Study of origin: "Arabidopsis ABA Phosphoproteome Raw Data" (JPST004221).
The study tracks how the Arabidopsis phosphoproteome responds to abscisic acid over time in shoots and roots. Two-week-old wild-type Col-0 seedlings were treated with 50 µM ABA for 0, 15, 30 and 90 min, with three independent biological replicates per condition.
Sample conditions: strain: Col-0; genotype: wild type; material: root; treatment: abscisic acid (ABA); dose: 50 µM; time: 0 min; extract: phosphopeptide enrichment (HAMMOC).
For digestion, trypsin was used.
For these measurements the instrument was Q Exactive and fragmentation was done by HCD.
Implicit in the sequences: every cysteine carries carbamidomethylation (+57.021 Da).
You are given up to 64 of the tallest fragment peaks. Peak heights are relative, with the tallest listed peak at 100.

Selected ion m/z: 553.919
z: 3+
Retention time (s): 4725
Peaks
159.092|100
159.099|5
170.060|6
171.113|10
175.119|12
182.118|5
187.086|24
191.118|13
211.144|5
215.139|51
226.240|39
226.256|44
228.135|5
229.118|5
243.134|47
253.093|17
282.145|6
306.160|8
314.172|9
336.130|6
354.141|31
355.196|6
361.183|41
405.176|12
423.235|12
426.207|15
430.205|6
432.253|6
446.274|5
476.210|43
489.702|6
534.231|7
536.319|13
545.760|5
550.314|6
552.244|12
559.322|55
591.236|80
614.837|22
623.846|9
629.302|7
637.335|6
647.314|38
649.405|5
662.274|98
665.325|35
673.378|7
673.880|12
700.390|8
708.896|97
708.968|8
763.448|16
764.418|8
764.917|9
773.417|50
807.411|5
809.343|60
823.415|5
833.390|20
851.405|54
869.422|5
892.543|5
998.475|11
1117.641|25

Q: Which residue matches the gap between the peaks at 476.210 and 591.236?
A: Gap 115.026: aspartate (D), residue mass 115.027.

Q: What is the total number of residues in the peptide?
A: Length: 14 residues.

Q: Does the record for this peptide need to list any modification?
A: Yes. Modification entry: deamidation on N11.

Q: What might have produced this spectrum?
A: DHTPTLWFADN(+0.98)GER
Assignment confidence: 99%

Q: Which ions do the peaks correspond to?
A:
m/z 159.092: W immonium
m/z 175.119: y1
m/z 215.139: internal TL
m/z 253.093: b2
m/z 336.130: b3-H2O
m/z 354.141: b3
m/z 361.183: y3
m/z 405.176: y7++
m/z 426.207: b7++
m/z 476.210: y4
m/z 489.702: y8-NH3++
m/z 534.231: b5-H2O
m/z 552.244: b5
m/z 591.236: y5
m/z 637.335: a6
m/z 647.314: b6-H2O
m/z 662.274: y6
m/z 665.325: b6
m/z 809.343: y7
m/z 823.415: a7
m/z 833.390: b7-H2O
m/z 851.405: b7
m/z 998.475: b8